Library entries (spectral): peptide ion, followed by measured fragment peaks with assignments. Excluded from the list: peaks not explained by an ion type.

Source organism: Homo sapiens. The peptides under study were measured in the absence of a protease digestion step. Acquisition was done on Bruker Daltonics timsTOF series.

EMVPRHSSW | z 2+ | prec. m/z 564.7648
```
233.092 | 3 a2
261.087 | 3 b2
419.199 | 3 b7++
500.240 | 2 y8++
613.306 | 4 b5
672.318 | 5 y5
732.351 | 2 b6-H2O
750.363 | 6 b6
769.368 | 100 y6
819.389 | 6 b7-H2O
837.397 | 3 b7
850.428 | 2 y7-H2O
868.435 | 27 y7
906.419 | 5 b8-H2O
924.421 | 13 b8
999.460 | 2 y8
```
Match confidence: confident, 99%

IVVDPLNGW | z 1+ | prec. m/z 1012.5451
```
325.183 | 8 int. PLN
326.173 | 10 int. DPL
376.155 | 8 y3
382.207 | 6 int. PLNG
425.238 | 6 int. VDPL
427.249 | 18 b4
440.211 | 11 int. DPLN
471.229 | 3 y4-H2O
472.218 | 4 y4-NH3
506.292 | 3 b5-H2O
524.302 | 19 b5
569.268 | 32 y5-NH3
586.293 | 100 y5
637.386 | 21 b6
638.379 | 11 b6 isotope
684.293 | 31 y6-NH3
701.318 | 32 y6
734.399 | 10 b7-NH3
751.430 | 19 b7
780.447 | 5 a8
783.365 | 11 y7-NH3
800.390 | 10 y7
808.448 | 21 b8
994.531 | 4 prec-H2O
```
Match confidence: confident, 99%

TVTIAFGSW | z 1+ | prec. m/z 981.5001
```
286.172 | 22 int. TIA
292.124 | 43 y2
302.165 | 98 b3
385.241 | 16 int. VTIA
397.240 | 100 b4-H2O
415.249 | 39 b4
433.239 | 28 int. TIAF
458.288 | 42 a5
468.277 | 97 b5-H2O
478.207 | 60 y4-H2O
486.286 | 89 b5
496.212 | 51 y4
567.248 | 54 y5
605.364 | 19 a6
615.347 | 82 b6-H2O
633.352 | 26 b6
662.378 | 32 a7
672.364 | 23 b7-H2O
680.332 | 29 y6
690.371 | 35 b7
777.409 | 18 b8
963.474 | 100 prec-H2O
```
Match confidence: confident, 99%

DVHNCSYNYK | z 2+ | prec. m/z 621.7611
```
352.152 | 9 b3
638.229 | 7 b6-H2O
674.301 | 5 y5
777.314 | 17 y6
819.307 | 8 b7
874.332 | 7 y7-NH3
891.363 | 29 y7
916.330 | 8 b8-NH3
933.347 | 20 b8
1011.405 | 10 y8-NH3
1028.423 | 100 y8
1096.415 | 12 b9
```
Match confidence: confident, 99%